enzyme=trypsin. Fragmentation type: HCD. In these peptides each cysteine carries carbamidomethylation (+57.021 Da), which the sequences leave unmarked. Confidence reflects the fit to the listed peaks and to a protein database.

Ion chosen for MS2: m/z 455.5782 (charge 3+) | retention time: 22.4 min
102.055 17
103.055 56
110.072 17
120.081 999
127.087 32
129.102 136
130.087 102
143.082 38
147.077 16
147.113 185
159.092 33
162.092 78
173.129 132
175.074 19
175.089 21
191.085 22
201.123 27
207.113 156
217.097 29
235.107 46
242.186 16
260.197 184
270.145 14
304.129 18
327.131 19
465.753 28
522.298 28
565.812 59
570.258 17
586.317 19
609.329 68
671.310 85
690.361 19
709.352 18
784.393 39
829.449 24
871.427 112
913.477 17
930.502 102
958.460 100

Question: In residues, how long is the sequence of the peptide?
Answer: Number of residues: 12.

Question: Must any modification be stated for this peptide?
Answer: No modifications to list.

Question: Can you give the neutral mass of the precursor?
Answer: 1363.713 Da, found by subtracting 1.00728 from the m/z and multiplying the difference by 3.

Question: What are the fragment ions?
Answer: 120.08: immonium F | 129.10: y1-H2O+ | 130.09: y1-NH3+ | 147.11: y1+ | 173.13: int. SI-CO | 201.12: int. SI | 207.11: a2+ | 217.10: b2-H2O+ | 235.11: b2+ | 242.19: y2-H2O+ | 260.20: y2+ | 304.13: b3-H2O+ | 327.13: int. PND | 465.75: y8++ | 522.30: y9++ | 565.81: y10++ | 586.32: y5+ | 609.33: y11++ | 829.45: y7+ | 913.48: y8-NH3+ | 930.50: y8+

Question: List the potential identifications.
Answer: FSSITSRPNDLK [99%]